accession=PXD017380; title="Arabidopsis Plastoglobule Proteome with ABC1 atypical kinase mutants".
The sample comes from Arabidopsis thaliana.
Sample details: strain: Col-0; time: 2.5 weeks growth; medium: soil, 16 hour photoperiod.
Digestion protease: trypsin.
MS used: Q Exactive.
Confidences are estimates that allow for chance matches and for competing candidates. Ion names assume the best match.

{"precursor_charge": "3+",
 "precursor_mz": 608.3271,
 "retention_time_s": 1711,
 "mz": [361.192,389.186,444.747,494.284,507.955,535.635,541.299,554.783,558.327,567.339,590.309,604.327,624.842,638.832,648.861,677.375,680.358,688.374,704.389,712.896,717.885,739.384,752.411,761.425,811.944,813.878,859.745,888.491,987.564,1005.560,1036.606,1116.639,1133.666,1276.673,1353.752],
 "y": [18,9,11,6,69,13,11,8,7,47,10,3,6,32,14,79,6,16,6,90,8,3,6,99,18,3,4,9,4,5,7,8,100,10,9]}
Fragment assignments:
1036.606: y8
1133.666: y9
567.339: y9^2
648.861: y10^2
1353.752: y11
677.375: y11^2
712.896: y12^2
761.425: y13^2
811.944: y14^2
1116.639: y9-NH3
704.389: y12-NH3^2
First choice: AETPAGYPC(+57.02)IR(+14.02)PIHVK 35%